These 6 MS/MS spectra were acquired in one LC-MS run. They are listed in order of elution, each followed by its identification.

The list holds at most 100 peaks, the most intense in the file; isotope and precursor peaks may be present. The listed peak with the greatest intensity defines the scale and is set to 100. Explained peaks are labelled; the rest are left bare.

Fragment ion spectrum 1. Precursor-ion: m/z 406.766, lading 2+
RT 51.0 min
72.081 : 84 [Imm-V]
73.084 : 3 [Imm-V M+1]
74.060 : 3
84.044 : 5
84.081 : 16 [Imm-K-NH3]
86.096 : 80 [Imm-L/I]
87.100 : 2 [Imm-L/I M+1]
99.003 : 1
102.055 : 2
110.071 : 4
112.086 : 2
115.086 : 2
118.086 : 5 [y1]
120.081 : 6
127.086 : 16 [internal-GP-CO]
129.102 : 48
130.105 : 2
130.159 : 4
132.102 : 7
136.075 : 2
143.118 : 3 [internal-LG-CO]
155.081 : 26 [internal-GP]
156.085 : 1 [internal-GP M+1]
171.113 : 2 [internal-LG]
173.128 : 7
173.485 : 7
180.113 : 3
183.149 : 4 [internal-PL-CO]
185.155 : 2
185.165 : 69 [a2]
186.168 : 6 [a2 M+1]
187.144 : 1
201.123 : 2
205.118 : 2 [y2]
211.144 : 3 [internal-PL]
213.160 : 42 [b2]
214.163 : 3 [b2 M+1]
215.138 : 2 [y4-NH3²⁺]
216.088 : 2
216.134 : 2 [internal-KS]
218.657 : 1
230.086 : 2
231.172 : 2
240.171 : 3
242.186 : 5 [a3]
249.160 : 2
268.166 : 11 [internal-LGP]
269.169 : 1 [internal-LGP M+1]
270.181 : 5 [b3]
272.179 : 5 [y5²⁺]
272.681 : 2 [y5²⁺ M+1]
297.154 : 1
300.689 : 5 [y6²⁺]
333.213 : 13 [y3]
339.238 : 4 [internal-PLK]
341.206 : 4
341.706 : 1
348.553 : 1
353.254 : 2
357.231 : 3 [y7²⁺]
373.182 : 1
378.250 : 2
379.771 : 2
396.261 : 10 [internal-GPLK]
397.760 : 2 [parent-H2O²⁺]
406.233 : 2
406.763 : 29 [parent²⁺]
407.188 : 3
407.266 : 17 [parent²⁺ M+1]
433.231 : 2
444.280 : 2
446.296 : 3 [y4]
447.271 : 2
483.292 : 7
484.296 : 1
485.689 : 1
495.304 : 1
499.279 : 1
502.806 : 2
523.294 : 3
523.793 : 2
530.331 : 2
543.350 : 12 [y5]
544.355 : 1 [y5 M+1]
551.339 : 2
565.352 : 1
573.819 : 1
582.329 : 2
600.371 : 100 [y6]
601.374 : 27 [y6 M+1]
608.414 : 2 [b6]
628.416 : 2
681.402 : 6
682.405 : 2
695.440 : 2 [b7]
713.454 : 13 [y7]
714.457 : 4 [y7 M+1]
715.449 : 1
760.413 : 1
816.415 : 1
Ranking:
  VLGPLKSV - firm

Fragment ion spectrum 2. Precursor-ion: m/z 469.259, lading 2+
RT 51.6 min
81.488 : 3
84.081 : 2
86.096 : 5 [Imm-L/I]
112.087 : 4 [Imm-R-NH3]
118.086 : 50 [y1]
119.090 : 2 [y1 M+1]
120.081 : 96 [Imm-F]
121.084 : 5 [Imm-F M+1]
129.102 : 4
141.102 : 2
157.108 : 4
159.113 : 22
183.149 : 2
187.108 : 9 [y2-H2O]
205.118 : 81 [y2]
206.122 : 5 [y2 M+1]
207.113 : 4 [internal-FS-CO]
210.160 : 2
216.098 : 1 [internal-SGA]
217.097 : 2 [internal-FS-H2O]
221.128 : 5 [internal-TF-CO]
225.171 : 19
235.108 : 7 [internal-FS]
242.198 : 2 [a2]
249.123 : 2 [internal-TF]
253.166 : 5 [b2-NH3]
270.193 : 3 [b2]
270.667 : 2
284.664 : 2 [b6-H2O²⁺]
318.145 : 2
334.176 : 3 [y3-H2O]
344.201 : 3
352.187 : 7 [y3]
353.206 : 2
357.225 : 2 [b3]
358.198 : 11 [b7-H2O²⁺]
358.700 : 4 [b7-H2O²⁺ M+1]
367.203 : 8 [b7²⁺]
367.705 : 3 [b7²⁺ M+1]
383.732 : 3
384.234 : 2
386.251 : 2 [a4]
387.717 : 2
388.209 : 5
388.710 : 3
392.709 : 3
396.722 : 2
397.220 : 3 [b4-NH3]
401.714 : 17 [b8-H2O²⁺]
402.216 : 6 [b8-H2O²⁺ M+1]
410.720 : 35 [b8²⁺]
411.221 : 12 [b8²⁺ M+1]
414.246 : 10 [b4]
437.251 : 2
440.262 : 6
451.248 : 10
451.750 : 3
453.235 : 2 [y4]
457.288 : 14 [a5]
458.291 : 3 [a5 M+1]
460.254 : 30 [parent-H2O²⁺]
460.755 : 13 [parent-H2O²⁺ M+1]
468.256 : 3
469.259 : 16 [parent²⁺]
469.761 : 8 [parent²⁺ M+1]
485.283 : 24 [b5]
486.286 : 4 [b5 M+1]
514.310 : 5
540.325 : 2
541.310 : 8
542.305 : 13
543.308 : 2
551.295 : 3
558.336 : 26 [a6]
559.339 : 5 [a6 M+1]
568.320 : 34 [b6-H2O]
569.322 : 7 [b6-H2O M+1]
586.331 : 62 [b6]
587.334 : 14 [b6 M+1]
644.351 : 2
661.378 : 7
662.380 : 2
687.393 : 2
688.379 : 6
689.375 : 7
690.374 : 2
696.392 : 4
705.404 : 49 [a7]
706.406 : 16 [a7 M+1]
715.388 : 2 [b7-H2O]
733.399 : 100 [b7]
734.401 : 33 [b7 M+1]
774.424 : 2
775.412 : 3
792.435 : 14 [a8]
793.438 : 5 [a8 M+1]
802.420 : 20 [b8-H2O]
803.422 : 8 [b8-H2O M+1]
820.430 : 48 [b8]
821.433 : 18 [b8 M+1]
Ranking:
  RISGATFSV - firm

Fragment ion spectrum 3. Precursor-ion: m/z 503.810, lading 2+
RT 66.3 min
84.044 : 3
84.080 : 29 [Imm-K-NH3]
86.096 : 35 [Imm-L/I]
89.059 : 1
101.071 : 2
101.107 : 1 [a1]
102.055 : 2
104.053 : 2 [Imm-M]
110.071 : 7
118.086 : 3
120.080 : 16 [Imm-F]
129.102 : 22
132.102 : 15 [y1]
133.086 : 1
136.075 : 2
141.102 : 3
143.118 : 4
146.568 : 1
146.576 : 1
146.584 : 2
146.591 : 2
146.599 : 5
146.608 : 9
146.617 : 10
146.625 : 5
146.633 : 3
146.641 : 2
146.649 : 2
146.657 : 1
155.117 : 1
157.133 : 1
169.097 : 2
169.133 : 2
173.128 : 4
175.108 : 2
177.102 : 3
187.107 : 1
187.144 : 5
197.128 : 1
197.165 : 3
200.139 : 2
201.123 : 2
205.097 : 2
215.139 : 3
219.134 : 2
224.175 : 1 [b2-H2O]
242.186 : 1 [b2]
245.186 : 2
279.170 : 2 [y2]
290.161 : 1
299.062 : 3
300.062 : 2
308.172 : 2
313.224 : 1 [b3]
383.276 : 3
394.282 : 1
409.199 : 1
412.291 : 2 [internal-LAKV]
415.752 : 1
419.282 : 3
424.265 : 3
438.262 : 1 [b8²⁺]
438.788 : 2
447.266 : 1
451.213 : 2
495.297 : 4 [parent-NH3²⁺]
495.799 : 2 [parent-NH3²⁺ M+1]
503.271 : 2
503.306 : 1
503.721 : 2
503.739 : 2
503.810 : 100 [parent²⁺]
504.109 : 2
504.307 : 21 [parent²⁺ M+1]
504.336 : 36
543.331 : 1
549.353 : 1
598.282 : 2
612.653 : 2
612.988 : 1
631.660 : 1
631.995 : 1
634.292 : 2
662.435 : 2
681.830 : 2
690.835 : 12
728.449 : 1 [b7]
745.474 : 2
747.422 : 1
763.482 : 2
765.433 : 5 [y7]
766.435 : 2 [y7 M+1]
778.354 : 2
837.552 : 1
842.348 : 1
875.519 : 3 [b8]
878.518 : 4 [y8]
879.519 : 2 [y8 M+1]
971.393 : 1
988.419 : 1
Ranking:
  KLAKVMGFL - firm
Probable second peptide in the scan: AVHKLLTLI (2+), giving 245.186 y2, 308.172 b3, 549.353 b5, 662.435 b6, 763.482 b7, 837.552 y7

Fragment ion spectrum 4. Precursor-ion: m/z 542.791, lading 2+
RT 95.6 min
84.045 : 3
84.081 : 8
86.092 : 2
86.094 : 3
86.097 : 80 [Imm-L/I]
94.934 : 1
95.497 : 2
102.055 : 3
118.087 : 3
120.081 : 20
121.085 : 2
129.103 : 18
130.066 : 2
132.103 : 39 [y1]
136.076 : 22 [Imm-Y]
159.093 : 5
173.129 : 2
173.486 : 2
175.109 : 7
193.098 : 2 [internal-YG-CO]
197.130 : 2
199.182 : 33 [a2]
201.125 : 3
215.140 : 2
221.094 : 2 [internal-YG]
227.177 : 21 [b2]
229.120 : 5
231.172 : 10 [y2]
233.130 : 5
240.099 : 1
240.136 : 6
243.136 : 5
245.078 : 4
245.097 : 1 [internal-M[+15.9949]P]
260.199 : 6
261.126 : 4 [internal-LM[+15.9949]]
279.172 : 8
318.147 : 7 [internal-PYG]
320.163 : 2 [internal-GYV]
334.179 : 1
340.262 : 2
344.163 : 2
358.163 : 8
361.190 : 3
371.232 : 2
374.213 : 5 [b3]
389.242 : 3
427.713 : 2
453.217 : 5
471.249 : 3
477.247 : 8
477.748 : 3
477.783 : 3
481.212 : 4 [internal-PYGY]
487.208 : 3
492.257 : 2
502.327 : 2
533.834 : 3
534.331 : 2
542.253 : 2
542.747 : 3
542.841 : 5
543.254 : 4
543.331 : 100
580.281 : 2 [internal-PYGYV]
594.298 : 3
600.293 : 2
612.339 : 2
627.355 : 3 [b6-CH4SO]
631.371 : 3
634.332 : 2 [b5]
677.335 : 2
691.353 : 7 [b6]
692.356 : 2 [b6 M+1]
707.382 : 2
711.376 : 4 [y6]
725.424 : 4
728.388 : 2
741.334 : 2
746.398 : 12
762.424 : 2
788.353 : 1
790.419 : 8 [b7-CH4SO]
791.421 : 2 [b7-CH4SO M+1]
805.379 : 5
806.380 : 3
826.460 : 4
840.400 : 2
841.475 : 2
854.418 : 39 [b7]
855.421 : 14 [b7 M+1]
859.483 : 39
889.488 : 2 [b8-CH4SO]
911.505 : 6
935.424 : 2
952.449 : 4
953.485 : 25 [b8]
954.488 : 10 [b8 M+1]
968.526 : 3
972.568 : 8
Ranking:
  LLM[+15.9949]PYGYVL - firm
Probable second peptide in the scan: LLLDELEKL (2+), giving 260.199 y2, 340.262 b3, 389.242 y3, 502.327 y4, 631.371 y5, 746.398 y6, 826.460 b7, 859.483 y7, 972.568 y8

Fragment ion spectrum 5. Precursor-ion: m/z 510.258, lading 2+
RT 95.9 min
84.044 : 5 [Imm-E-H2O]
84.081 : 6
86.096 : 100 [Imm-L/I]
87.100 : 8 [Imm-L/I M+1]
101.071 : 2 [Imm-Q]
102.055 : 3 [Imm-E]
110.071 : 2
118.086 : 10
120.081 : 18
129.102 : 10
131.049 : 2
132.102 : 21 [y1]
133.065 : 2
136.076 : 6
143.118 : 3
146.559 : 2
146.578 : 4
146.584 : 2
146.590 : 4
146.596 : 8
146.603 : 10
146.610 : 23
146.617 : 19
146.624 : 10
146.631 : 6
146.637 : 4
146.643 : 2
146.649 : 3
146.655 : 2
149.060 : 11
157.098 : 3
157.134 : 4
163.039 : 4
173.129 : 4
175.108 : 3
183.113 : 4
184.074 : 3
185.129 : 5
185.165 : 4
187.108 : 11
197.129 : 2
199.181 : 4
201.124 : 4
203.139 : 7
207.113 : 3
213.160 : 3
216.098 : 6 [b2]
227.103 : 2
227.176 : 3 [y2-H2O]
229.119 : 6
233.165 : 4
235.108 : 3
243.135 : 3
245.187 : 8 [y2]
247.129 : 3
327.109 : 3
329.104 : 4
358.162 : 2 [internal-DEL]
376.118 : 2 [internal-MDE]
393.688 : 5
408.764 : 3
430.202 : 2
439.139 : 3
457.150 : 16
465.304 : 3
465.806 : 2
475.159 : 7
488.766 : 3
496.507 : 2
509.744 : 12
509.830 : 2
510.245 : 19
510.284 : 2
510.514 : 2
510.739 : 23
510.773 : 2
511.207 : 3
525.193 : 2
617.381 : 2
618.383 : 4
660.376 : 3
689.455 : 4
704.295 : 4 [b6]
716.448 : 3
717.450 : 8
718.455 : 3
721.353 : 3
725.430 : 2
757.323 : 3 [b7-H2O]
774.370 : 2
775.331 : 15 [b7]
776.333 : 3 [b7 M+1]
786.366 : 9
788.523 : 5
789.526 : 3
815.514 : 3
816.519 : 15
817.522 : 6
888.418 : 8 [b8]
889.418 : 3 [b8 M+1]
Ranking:
  SQMDELALL - good

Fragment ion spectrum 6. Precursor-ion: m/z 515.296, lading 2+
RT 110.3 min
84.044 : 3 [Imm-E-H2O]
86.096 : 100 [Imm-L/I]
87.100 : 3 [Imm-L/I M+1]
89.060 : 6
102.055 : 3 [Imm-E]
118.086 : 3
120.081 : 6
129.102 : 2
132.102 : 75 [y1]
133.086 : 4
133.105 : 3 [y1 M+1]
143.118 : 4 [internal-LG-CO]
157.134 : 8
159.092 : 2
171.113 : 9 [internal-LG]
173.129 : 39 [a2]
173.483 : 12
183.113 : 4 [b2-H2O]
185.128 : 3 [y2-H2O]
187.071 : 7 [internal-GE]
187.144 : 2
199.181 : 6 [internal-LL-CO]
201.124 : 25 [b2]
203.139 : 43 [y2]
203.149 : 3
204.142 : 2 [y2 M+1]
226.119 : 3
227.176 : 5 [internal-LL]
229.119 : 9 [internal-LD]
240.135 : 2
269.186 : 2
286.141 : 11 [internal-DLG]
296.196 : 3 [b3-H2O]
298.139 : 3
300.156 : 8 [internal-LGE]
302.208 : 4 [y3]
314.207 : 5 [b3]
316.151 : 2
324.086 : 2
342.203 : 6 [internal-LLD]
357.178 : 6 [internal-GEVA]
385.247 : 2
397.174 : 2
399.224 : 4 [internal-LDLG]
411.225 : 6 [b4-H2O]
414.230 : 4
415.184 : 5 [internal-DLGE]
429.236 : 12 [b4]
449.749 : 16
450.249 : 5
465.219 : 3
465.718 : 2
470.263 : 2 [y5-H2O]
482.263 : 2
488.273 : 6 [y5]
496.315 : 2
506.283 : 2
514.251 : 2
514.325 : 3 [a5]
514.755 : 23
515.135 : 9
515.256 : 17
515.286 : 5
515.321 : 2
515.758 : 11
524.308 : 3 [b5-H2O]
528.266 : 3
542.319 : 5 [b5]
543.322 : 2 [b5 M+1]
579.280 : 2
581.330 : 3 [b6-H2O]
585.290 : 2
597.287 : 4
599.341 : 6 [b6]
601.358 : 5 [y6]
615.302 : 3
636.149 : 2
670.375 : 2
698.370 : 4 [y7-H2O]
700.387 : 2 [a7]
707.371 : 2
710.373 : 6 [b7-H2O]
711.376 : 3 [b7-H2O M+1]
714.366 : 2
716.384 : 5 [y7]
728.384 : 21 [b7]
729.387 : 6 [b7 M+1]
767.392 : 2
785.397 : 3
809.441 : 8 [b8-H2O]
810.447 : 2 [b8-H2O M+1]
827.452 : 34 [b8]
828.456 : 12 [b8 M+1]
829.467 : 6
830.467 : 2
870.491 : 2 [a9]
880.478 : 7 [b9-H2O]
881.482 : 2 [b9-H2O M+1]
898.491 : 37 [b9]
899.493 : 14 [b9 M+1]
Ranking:
  SLLDLGEVAL - firm

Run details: The sample was prepared from Homo sapiens. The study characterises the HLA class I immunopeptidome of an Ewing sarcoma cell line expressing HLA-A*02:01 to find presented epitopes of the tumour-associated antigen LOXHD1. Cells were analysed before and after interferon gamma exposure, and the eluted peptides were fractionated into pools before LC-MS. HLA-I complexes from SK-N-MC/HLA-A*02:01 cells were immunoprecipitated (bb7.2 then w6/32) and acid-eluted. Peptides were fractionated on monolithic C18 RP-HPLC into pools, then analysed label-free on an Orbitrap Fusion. Sample details: run type: fraction series; strain: SK-N-MC expressing HLA-A*02:01; material: cells; health: Ewing sarcoma; treatment: interferon gamma; dose: 100 IU/mL; time: 24 h; extract: HLA class I peptides (bb7.2 immunoprecipitation); fraction: 9. No enzymatic digestion preceded the measurement of these peptides. Fragmentation was carried out by HCD, with Orbitrap Fusion as the instrument.